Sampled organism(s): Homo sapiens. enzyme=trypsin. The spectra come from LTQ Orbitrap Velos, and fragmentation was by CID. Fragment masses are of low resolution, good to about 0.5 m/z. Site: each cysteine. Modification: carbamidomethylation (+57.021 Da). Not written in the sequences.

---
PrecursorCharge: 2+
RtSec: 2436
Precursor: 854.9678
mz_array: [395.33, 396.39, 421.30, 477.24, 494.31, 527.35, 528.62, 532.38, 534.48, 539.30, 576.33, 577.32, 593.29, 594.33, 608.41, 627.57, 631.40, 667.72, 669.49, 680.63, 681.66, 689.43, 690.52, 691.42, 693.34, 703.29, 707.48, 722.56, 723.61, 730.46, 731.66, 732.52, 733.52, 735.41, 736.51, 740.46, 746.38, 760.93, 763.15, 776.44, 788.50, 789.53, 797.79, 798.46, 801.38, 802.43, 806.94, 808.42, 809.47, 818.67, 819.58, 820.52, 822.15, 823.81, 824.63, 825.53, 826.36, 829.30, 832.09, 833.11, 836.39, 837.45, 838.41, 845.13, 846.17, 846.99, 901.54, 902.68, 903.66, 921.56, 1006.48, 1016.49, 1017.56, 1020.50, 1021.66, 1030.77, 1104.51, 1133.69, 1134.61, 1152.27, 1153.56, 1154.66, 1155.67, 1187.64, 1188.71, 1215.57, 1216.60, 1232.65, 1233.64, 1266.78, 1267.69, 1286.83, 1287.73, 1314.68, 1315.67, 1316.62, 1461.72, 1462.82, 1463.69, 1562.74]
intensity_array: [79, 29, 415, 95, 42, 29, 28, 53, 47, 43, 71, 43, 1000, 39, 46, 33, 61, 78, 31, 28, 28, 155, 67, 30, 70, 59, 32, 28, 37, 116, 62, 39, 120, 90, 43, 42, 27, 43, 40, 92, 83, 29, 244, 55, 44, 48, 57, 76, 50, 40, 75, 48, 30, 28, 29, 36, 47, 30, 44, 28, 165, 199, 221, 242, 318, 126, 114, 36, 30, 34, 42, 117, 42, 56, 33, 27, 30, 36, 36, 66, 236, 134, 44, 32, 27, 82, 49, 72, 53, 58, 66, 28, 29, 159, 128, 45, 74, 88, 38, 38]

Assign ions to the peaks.
* 477.24 = y5
* 576.33 = y6 +V
* 689.43 = y7 +L
* 788.50 = y8 +V
* 901.54 = y9 +L
* 1016.49 = y10 +D
* 1153.56 = y11 +H
* 1266.78 = y12 +I
* 733.52 = y14^2+ +AQ
* 797.79 = y15^2+ +K
* 693.34 = b6
* 808.42 = b7 +D
* 921.56 = b8 +L
* 1020.50 = b9 +V
* 1133.69 = b10 +L
* 1232.65 = b11 +V
* 539.30 = b5-17
* 1215.57 = b11-17
* 846.17 = parent-18^2+
* 690.52 = y7 13C
* 789.53 = y8 13C
* 809.47 = b7 13C
* 902.68 = y9 13C
* 1017.56 = y10 13C
* 1021.66 = b9 13C
* 1154.66 = y11 13C
* 1216.60 = b11-17 13C
* 1233.64 = b11 13C

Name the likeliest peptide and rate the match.
DKAQIHDLVLVGGSTR
Probability: 90%
Other contenders: none found

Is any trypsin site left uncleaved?
1 (after K2).

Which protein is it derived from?
Heat shock 70 kDa protein 1A (HSPA1A, P0DMV8), residues 327 to 342.